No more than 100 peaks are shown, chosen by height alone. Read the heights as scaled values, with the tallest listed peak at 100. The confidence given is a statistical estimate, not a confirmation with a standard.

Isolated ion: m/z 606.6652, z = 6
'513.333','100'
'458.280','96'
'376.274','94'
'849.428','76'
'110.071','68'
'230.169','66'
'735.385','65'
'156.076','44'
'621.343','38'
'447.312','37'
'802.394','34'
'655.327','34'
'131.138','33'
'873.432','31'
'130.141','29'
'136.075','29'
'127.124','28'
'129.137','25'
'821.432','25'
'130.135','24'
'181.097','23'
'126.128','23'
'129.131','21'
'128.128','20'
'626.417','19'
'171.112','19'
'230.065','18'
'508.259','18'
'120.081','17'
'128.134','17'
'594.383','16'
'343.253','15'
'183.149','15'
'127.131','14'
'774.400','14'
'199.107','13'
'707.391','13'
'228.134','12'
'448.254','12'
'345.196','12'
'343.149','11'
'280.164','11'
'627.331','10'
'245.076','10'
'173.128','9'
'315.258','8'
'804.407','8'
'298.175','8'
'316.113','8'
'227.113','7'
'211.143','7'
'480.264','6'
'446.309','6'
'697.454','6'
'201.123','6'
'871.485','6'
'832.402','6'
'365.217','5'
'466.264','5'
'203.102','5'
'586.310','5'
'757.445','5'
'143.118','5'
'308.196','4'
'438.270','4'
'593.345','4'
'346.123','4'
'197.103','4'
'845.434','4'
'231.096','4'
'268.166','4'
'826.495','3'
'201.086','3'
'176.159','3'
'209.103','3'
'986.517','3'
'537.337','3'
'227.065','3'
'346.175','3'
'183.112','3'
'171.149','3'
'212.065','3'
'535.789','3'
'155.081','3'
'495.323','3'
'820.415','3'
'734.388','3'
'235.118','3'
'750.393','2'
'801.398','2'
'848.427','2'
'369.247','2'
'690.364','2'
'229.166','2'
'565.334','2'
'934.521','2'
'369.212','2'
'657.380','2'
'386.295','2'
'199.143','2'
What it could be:
1. [TMT6plex]-LDYNNIPTVVFSHPPIGTVGLTEDEAIHK[TMT6plex] - highly likely
PTMs: a TMT 6/10/11-plex tag on the N-terminus and a TMT 6/10/11-plex tag on K29 | Molecular formula: C160[13C]8H262N38[15N]2O49 | Calculated mass: 3633.9448 Da | Mass error: +0.7 ppm | Intensity explained: 76% | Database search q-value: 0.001 | From protein: Glutathione reductase, mitochondrial (GSR, P00390) | Residues: 406-434 | Precursor neutral mass: 3633.948 Da
Annotated peaks:
513.33: y2
458.28: b2
376.27: y1
849.43: b5
110.07: imm(H)
230.17: whole tag
735.39: b4
621.34: b3
131.14: tag reporter
130.14: tag reporter
136.08: imm(Y)
127.12: tag reporter
129.14: tag reporter
821.43: a5
130.14: tag reporter
181.10: int. PT-H2O
126.13: tag reporter
129.13: tag reporter
128.13: tag reporter
626.42: y3
171.11: int. IG
120.08: imm(F)
128.13: tag reporter
343.25: b1
183.15: int. IP-CO
127.13: tag reporter
199.11: int. PT
707.39: a4
228.13: int. NI
280.16: int. PTV-H2O
245.08: int. ED
173.13: int. TV-CO
315.26: a1
298.18: int. PTV
316.11: int. DEA
211.14: int. IP
697.45: y4
201.12: int. TV
832.40: b5-NH3
365.22: int. PPIG
466.26: int. PPIGT
203.10: int. TE-CO
586.31: y8++
143.12: int. IG-CO
308.20: int. PPI
593.35: a3
346.12: int. TED
231.10: int. TE
268.17: int. PIG
826.50: y5
201.09: int. EA
227.07: int. ED-H2O
183.11: int. TV-H2O
171.15: int. VV-CO
535.79: y7++
495.32: y2-H2O
235.12: int. HP
565.33: int. PPIGTV
369.21: int. PIGT
199.14: int. VV

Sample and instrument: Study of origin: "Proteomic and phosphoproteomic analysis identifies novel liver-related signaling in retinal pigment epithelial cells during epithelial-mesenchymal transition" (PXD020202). Organism of origin: Homo sapiens. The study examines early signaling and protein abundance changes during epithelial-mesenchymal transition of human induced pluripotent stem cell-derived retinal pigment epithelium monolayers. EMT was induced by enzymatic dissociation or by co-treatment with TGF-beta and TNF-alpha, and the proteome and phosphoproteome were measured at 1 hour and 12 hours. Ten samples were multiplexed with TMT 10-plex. Sample details: strain: hiPSC-derived retinal pigment epithelium (from IMR-90 fibroblast iPSCs); material: cells. enzyme=trypsin. Mass spectrometer: Q Exactive. The software merged each recognised isotope cluster into one peak at charge 1.